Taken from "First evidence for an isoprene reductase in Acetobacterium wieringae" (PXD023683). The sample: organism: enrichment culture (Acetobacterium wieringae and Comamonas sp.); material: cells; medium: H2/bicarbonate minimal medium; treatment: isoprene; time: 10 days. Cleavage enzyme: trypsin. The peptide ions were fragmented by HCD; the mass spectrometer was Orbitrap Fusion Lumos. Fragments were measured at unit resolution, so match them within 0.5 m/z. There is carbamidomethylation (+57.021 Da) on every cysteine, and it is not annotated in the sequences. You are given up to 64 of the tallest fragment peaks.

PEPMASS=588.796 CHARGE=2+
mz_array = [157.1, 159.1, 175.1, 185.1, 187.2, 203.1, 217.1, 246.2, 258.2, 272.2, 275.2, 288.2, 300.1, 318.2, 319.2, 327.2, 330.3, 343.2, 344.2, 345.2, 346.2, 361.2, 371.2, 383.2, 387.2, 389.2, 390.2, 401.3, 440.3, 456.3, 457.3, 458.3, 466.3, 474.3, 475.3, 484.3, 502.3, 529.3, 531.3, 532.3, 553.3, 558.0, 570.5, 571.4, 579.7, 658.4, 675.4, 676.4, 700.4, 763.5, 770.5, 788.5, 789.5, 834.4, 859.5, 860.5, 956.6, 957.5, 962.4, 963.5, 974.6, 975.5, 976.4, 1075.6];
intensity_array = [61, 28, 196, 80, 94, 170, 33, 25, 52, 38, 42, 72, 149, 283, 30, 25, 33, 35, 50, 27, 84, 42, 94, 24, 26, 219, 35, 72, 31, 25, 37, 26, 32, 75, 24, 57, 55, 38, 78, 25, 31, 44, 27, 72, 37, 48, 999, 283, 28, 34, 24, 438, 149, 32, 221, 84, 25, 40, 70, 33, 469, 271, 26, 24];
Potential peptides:
* TTDALSGGQAQK (99%)
Modifications: none
Chemical formula: C47H81N15O20
Calculated monoisotopic mass: 1175.5782 Da
Explained intensity: 78%
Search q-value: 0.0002
Precursor neutral mass: 1175.577 Da
Interpreted peaks: [(275.2, "y2"), (346.2, "y3"), (531.3, "y5"), (675.4, "y7"), (788.5, "y8"), (859.5, "y9"), (974.6, "y10"), (1075.6, "y11"), (203.1, "b2"), (318.2, "b3"), (389.2, "b4"), (502.3, "b5"), (258.2, "y2-NH3"), (456.3, "y4-H2O"), (457.3, "y4-NH3"), (658.4, "y7-NH3"), (770.5, "y8-H2O"), (956.6, "y10-H2O"), (957.5, "y10-NH3"), (185.1, "b2-H2O"), (300.1, "b3-H2O"), (371.2, "b4-H2O"), (484.3, "b5-H2O"), (175.1, "a2"), (361.2, "a4"), (390.2, "b4 13C"), (532.3, "y5 13C"), (676.4, "y7 13C"), (789.5, "y8 13C"), (860.5, "y9 13C"), (975.5, "y10 13C")]